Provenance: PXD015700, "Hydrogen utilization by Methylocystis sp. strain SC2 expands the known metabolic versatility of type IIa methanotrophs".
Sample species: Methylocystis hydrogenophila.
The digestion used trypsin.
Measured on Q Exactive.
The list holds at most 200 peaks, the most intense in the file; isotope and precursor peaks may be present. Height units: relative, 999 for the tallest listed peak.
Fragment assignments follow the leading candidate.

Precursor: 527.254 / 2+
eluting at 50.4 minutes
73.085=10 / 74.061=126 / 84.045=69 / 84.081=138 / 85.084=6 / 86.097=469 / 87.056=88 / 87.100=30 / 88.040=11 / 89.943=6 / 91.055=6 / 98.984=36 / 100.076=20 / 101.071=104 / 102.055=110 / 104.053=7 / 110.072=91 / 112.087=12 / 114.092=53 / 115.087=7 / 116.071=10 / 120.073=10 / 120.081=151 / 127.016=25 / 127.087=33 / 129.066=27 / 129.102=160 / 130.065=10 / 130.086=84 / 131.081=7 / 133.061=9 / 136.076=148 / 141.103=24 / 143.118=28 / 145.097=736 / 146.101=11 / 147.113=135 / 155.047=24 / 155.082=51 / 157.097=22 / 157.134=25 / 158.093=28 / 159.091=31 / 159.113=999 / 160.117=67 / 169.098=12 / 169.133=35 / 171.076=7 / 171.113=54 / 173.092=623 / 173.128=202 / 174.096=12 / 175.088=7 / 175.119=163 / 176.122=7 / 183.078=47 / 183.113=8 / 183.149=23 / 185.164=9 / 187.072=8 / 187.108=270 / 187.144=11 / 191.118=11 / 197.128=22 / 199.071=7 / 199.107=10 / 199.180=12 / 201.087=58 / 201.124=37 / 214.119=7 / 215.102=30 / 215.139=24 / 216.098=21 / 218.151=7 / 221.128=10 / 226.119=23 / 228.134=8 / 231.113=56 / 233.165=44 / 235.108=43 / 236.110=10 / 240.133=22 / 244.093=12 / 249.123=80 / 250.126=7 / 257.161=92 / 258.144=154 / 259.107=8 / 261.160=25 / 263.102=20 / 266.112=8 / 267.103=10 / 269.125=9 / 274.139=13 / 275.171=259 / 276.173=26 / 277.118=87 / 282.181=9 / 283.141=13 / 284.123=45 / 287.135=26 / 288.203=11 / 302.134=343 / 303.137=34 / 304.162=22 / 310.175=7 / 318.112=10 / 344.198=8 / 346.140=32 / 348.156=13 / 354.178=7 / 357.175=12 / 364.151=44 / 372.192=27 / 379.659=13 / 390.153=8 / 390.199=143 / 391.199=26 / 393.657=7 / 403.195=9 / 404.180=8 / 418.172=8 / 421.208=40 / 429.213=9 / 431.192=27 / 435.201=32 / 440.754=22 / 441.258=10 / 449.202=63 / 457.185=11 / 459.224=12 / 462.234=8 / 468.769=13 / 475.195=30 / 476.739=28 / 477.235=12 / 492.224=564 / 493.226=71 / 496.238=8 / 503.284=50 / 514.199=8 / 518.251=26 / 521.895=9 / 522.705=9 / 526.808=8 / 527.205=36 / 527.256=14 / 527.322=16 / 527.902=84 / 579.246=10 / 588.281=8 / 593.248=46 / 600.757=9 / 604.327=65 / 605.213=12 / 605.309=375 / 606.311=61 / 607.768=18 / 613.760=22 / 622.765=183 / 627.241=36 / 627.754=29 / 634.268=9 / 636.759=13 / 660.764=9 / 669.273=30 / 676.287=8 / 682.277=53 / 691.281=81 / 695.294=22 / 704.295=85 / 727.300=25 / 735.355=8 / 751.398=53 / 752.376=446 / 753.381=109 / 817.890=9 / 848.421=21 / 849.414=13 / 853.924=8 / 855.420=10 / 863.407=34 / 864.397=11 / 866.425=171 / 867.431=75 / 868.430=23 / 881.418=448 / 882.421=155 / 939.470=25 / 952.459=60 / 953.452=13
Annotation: 175.119 y1 +R, 304.162 y2 +E, 435.201 y3 +M, 492.224 y4 +G, 605.309 y5 +I, 752.376 y6 +F, 881.418 y7 +E, 952.459 y8 +A, 173.092 b2 +TA, 302.134 b3 +E, 449.202 b4 +F, 158.093 y1-NH3, 287.135 y2-NH3, 418.172 y3-NH3, 475.195 y4-NH3, 588.281 y5-NH3, 735.355 y6-NH3, 863.407 y7-H2O, 864.397 y7-NH3, 155.082 b2-H2O, 284.123 b3-H2O, 431.192 b4-H2O, 74.061 a1, 145.097 a2, 274.139 a3, 421.208 a4, 518.251 precursor-H2O++, 527.256 precursor++, 143.118 int(IG-CO), 171.113 int(IG), 183.078 int(AE-H2O), 201.087 int(AE), 233.165 int(FI-CO), 249.123 int(EF-CO), 259.107 int(EF-H2O), 261.160 int(FI), 277.118 int(EF), 318.112 int(GME), 348.156 int(AEF), 84.045 E-H2O immonium, 86.097 L/I immonium, 102.055 E immonium, 104.053 M immonium, 112.087 R-NH3 immonium, 120.081 F immonium, 87.100 L/I immonium iso1, 146.101 a2 iso1, 174.096 b2 iso1, 176.122 y1 iso1, 250.126 int(EF-CO) iso1, 303.137 b3 iso1, 493.226 y4 iso1, 606.311 y5 iso1, 753.381 y6 iso1, 882.421 y7 iso1
ID: TAEFIGMER
Confidence: 99%
Mods: none | Matched intensity: 51% | Bonds covered: 8 of 8
Apparently also in the isolation window: SVDFTLDQK, charge 2, m/z 526.77; its peaks: 147.113 y1, 187.108 b2, 275.171 y2, 390.199 y3, 503.284 y4, 604.327 y5, 751.398 y6, 866.425 y7